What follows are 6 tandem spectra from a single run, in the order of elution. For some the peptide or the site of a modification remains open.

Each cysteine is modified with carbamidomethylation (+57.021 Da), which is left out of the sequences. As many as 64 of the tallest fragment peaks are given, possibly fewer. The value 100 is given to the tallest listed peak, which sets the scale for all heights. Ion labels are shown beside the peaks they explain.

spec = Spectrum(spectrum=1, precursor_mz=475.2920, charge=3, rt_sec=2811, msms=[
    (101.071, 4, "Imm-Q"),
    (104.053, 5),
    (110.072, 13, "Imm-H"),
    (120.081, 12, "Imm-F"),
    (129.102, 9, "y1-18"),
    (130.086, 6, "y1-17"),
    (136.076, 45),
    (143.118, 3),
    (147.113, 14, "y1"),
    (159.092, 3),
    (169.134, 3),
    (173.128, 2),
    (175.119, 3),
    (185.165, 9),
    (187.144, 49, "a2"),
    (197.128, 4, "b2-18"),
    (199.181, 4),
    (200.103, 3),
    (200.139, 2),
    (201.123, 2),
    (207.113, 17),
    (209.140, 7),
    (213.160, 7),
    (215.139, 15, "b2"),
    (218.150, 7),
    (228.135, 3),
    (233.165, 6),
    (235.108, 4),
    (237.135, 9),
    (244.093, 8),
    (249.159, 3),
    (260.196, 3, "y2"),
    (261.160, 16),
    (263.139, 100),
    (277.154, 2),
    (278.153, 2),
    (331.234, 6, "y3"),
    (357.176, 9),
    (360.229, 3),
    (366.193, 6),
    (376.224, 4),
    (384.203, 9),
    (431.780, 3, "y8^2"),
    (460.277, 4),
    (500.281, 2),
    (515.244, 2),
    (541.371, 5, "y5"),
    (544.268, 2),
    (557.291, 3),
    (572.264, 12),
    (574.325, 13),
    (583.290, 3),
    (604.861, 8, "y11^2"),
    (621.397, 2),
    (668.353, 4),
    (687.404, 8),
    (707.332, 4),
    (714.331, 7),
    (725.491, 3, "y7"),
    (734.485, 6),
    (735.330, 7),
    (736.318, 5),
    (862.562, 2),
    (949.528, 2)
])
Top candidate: TLAQFHAIPLAIK via the M+1 peak
Confidence in the match: highly likely, 90%
Other candidates: none close
Mods: none; Explained intensity: 28%; Species: Psylliodes chrysocephalus; Precursor neutral mass: 1422.854 Da (M+1 peak)

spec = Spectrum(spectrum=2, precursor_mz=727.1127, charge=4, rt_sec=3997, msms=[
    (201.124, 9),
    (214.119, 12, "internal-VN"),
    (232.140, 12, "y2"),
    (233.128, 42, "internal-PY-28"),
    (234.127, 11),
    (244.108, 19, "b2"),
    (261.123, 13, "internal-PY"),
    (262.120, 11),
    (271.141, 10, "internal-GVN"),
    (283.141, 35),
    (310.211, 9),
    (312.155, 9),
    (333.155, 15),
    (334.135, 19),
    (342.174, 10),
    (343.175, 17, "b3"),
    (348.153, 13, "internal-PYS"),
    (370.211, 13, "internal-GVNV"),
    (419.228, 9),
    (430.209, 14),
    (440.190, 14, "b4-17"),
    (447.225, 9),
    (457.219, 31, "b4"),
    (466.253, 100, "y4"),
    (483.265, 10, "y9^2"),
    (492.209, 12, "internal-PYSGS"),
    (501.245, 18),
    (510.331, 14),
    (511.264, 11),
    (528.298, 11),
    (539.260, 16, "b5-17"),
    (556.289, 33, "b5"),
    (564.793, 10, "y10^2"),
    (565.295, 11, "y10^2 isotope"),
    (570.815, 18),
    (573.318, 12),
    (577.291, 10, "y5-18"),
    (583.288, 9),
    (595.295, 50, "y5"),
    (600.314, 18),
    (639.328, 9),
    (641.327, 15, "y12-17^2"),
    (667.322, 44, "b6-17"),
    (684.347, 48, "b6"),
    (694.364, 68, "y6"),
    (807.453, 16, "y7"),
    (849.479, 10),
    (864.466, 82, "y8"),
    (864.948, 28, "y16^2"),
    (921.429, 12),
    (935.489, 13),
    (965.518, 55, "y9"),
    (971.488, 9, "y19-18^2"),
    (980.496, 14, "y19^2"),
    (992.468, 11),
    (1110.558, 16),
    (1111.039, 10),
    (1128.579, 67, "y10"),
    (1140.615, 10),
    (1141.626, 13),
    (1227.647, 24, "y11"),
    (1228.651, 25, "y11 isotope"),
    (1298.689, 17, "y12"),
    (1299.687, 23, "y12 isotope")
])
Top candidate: WGVNVQPYSGSPAN[Deamidated]FAVYTGIVEPHGR via the M+2 peak
Confidence in the match: more likely than not, 75%
Other candidates: WGVNVQPYSGSPANFAVYTGIVEPHGR via the M+3 peak (less likely, 15%)
Species: Psylliodes chrysocephalus; Precursor neutral mass: 2904.422 Da (M+2 peak)

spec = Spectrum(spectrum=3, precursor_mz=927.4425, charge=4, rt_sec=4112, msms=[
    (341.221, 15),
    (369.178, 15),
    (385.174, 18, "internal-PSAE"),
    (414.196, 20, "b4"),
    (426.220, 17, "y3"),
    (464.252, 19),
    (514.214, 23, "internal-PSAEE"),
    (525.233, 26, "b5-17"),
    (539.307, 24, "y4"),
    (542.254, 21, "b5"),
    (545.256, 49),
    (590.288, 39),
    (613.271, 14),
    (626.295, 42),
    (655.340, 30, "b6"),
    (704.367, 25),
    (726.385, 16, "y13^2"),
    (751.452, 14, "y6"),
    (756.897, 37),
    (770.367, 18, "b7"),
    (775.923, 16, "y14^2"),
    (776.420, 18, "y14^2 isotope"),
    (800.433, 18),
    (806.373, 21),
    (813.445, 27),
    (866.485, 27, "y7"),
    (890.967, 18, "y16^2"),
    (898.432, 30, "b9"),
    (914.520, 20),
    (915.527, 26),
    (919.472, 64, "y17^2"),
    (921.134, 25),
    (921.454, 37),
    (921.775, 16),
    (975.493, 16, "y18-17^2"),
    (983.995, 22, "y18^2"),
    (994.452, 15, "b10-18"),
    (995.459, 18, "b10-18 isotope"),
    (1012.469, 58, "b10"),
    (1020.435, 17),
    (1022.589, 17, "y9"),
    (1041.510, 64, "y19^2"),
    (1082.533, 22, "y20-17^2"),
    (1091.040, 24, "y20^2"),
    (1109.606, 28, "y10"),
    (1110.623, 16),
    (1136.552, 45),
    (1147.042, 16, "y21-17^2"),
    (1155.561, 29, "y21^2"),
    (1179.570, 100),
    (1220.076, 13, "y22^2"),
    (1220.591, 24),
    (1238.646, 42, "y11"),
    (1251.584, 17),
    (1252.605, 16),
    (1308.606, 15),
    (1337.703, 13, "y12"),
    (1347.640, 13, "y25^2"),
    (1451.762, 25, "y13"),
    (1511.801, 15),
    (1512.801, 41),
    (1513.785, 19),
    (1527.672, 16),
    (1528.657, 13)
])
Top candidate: QGDIQIDGANPSAEEVDEGTEVNVESGVDIVLNHR via the M+1 peak
Confidence in the match: almost certain, 99%
Other candidates: none close
Mods: none; Explained intensity: 51%; Species: Psylliodes chrysocephalus; Precursor neutral mass: 3705.741 Da (M+1 peak)

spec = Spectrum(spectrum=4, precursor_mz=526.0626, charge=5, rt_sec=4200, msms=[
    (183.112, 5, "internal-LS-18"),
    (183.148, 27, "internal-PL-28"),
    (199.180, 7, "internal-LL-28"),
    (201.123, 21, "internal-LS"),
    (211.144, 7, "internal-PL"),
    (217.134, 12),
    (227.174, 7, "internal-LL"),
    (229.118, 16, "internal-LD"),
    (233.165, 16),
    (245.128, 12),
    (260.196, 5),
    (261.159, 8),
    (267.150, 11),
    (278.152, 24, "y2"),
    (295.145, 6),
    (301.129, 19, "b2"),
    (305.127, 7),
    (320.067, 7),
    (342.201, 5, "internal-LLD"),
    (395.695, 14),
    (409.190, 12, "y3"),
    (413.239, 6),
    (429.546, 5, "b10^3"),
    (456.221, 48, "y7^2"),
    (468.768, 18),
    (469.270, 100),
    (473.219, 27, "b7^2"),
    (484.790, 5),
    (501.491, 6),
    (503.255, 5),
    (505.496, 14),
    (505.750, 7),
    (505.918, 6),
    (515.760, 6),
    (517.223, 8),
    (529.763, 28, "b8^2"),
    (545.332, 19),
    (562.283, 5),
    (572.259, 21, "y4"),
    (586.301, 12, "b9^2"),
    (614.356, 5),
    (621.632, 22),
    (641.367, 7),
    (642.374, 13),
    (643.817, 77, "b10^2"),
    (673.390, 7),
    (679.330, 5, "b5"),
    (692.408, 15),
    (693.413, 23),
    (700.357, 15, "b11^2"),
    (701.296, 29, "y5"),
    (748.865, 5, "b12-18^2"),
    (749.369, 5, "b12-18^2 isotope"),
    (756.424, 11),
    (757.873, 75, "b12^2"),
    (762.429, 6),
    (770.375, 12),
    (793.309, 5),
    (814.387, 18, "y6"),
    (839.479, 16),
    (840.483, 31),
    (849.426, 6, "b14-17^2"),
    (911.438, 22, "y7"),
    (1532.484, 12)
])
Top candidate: YHQHLHELLDLDLSPLEYMMK via the M+1 peak
Confidence in the match: almost certain, 99%
Other candidates: none close
Mods: none; Explained intensity: 53%; Species: Psylliodes chrysocephalus; Precursor neutral mass: 2625.277 Da (M+1 peak)

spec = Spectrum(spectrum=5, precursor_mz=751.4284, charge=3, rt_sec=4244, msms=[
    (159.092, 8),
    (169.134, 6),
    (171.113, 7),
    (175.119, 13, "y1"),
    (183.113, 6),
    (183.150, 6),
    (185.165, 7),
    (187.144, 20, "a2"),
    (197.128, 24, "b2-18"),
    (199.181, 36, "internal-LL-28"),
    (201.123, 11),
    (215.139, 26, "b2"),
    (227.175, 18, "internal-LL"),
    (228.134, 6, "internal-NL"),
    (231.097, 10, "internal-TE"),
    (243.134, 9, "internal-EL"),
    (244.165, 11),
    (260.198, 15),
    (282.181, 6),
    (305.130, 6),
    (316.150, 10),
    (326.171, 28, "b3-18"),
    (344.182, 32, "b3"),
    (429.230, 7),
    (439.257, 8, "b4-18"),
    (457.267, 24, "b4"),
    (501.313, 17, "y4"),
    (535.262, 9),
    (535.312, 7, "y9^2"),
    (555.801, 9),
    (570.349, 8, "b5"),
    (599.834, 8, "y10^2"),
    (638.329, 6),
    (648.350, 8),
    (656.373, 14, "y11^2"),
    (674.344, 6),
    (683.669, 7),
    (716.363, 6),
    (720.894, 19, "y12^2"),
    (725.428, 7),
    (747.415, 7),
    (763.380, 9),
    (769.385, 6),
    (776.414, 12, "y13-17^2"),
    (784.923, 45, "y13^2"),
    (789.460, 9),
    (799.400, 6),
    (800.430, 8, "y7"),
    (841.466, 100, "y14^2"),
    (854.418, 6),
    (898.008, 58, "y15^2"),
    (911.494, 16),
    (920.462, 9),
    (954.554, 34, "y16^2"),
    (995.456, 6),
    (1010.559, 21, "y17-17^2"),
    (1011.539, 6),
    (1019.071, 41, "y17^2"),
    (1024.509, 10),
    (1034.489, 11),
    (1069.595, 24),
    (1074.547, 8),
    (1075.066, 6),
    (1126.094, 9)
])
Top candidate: ITELLLQELEIRPSDVNLR via the M+1 peak
Confidence in the match: almost certain, 99%
Other candidates: none close
Mods: none; Explained intensity: 68%; Species: Psylliodes chrysocephalus; Precursor neutral mass: 2251.263 Da (M+1 peak)

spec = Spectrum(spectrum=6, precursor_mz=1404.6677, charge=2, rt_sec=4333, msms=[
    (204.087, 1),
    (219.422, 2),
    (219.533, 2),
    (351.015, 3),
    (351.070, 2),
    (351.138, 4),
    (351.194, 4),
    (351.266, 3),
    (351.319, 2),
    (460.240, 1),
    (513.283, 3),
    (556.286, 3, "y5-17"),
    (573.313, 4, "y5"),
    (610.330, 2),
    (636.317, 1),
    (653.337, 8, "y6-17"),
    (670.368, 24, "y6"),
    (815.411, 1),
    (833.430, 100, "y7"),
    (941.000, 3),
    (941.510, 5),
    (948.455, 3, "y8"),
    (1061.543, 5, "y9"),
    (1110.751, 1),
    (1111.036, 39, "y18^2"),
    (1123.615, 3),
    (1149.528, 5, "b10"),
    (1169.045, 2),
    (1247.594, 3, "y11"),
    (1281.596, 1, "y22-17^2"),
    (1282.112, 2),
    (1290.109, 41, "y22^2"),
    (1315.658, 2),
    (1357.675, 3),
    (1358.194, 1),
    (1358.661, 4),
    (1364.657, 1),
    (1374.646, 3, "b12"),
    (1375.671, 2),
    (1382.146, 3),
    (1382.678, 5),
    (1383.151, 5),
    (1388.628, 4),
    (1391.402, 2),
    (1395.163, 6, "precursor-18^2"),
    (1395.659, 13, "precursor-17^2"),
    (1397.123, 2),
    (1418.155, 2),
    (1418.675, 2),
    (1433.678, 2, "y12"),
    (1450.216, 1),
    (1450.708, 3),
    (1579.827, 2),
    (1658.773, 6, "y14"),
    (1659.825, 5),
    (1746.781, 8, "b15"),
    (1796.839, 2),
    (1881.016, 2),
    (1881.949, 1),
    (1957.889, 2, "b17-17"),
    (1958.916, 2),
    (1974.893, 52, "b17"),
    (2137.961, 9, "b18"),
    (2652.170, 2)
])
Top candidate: LDATADFVCRPQWGEIDYPPPFGR via the M+1 peak
Confidence in the match: highly likely, 90%
Other candidates: none close
Mods: only the fixed ones; Explained intensity: 76%; Species: Psylliodes chrysocephalus; Precursor neutral mass: 2807.321 Da (M+1 peak)

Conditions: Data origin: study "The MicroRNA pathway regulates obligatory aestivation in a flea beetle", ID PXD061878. The sample originates from Psylliodes chrysocephalus. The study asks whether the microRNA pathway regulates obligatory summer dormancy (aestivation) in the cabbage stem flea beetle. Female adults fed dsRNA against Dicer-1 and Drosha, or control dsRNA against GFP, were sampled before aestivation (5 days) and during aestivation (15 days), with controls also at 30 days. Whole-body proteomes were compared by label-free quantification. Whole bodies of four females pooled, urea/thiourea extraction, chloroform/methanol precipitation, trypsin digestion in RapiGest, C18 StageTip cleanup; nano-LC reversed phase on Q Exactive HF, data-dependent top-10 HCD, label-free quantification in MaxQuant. The sample: material: whole body, adult females (pool of 4). Proteins were digested with trypsin. Note that fragmentation was by HCD.